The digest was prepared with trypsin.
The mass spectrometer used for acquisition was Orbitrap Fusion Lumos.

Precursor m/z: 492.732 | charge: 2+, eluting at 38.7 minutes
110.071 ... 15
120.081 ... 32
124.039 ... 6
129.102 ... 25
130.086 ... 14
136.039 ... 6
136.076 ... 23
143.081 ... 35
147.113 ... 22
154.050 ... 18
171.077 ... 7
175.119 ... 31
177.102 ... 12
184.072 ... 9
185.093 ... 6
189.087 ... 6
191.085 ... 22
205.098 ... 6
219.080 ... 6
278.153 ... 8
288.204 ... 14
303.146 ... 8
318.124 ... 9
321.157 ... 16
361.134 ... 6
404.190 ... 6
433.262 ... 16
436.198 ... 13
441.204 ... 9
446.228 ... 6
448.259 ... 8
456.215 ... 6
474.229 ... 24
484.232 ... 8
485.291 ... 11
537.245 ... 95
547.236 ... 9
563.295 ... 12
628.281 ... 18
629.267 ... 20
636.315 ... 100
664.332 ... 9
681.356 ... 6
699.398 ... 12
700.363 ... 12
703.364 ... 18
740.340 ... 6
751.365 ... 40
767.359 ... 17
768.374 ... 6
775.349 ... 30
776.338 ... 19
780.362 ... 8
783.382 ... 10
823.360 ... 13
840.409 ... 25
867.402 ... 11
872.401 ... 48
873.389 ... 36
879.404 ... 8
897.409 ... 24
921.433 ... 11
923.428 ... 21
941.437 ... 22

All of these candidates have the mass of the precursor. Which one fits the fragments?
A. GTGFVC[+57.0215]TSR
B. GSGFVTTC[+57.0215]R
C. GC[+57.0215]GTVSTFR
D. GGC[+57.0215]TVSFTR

Best fit: B

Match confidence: high
Ion assignments:
120.081 → immonium F
175.119 → y(1)
184.072 → b(3)-H2O
318.124 → y(2)-NH3
436.198 → y(3)
537.245 → y(4)
636.315 → y(5)
783.382 → y(6)
840.409 → y(7)